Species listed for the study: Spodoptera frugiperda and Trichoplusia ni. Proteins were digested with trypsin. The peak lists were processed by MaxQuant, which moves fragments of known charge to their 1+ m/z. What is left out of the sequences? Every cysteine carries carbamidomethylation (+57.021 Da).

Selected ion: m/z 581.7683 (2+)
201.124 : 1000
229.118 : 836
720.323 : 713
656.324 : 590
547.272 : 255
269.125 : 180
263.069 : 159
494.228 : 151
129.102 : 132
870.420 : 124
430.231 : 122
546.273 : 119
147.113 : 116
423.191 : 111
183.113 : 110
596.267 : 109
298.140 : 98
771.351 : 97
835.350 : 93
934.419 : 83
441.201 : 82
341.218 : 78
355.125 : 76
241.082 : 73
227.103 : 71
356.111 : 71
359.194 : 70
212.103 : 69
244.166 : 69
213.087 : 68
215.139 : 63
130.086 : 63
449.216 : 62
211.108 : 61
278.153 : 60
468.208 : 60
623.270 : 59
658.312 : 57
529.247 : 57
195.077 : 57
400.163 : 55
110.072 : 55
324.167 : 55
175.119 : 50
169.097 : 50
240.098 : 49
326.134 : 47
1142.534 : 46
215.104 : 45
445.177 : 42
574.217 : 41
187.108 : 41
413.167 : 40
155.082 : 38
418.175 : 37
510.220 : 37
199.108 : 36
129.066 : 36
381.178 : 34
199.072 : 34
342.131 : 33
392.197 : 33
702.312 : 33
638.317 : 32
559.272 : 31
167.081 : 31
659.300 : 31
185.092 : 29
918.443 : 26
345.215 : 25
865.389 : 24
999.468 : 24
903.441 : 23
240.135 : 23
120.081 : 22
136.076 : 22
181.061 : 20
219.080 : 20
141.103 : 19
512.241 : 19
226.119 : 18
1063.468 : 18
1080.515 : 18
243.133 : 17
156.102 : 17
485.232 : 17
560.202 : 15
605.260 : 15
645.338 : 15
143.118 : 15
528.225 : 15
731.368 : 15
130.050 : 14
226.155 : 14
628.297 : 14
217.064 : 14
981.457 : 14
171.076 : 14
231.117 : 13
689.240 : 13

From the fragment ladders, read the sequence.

The precursor is at m/z 581.7683, its charge is 2+, and its neutral mass is 1161.522 Da.

y-ion ladder, read starting at the C-terminus, from H2O plus a proton (19.018):
y1 147.113: +128.095 = K
y3 423.191: +276.078 = a gap consistent with E + M(+15.99)
y4 494.228: +71.037 = A
y5 623.270: +129.042 = E
y6 720.323: +97.053 = P
y7 835.350: +115.027 = D
y8 934.419: +99.069 = V
y9 1063.468: +129.049 = E
Remaining mass between the last y ion and MH+: 99.06 = V

From these steps alone: VEVDPEA[gap 276.078]K.

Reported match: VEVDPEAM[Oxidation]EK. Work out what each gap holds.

M[Oxidation]E accounts for the 276.078 gap (calc. 276.078).
Whole peptide: calculated 1161.522 Da, measured 1161.522.

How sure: 0.99
Identified fragments: 201.124 = a2; 229.118 = b2; 720.323 = y6; 656.324 = y6-CH4SO; 494.228 = y4; 129.102 = y1-H2O; 870.420 = y8-CH4SO; 430.231 = y4-CH4SO; 147.113 = y1; 423.191 = y3; 298.140 = int(PEA); 771.351 = y7-CH4SO; 835.350 = y7; 934.419 = y8; 441.201 = int(EVDP); 227.103 = int(PE); 359.194 = y3-CH4SO; 213.087 = int(DP); 130.086 = y1-NH3; 211.108 = b2-H2O; 623.270 = y5; 215.104 = int(VD); 445.177 = int(PEAM[Oxidation]); 574.217 = int(PEAM[Oxidation]E); 187.108 = int(VD-CO); 413.167 = int(DPEA); 418.175 = y7++; 199.108 = int(PE-CO); 342.131 = int(DPE); 702.312 = y6-H2O; 559.272 = y5-CH4SO; 185.092 = int(DP-CO); 999.468 = y9-CH4SO; 219.080 = int(AM[Oxidation]); 1063.468 = y9; 605.260 = y5-H2O